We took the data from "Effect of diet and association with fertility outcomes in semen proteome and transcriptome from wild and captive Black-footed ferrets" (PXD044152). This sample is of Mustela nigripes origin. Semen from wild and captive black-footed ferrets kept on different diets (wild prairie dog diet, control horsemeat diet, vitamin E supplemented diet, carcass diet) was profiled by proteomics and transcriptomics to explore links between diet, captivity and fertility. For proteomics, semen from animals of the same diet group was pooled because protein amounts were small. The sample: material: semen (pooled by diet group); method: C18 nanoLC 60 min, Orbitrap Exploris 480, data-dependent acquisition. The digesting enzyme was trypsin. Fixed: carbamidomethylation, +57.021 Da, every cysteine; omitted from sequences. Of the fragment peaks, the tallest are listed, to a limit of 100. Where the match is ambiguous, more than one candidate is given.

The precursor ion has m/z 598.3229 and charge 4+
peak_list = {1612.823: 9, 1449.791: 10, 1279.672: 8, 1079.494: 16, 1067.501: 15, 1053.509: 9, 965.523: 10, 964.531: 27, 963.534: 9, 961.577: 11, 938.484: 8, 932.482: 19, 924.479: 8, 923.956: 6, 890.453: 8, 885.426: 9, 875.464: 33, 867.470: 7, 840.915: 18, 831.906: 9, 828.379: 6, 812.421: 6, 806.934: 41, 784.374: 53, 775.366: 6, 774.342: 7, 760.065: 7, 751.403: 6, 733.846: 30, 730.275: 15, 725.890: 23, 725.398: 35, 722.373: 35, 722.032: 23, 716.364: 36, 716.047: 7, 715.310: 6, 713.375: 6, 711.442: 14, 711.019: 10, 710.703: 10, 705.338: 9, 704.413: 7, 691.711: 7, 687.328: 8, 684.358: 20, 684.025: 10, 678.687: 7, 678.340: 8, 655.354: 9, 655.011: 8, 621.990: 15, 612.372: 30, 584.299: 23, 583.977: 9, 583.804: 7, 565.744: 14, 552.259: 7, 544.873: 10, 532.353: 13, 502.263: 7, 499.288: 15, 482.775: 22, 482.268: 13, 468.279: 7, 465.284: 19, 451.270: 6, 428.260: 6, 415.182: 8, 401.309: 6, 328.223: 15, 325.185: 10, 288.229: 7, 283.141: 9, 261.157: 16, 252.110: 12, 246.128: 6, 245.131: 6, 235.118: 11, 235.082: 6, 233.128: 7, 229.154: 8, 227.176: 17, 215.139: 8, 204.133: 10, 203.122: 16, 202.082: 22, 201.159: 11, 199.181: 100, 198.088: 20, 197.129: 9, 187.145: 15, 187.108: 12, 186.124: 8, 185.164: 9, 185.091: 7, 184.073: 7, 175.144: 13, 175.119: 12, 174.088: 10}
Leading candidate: LINSVNHYGLLIDRFCLTGGK (confidence 99%)
Modifications: only the fixed ones | Formula: C107H172N30O30S | Precursor error: +2.0 ppm | Explained intensity: 34% | Bonds covered: 13 of 20 | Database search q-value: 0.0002 | Protein: 5'-nucleotidase, cytosolic IB (NT5C1B, M3YQF0) | Neutral mass: 2389.262 Da | Order not shown by the fragments: G9-L10, R14-T18, G20-K21
Labelled peaks: 204.133 = y2, 261.157 = y3, 938.484 = y8, 1053.509 = y9, 583.804 = y10++, 1279.672 = y11, 1449.791 = y13, 725.398 = y13++, 1612.823 = y14, 806.934 = y14++, 875.464 = y15++, 583.977 = y15+++, 932.482 = y16++, 621.990 = y16+++, 655.011 = y17+++, 684.025 = y18+++, 722.032 = y19+++, 227.176 = b2, 710.703 = b18+++, 187.108 = y2-NH3, 923.956 = y16-NH3++, 199.181 = a2, 684.358 = y18+++ 13C, 722.373 = y19+++ 13C
Looks chimeric with: KGDVVIVLTGWRPGSGFTNTMR [z=4] - 175.119 = y1, 186.124 = b2, 499.288 = b5, 612.372 = b6, 711.442 = b7, 1067.501 = y10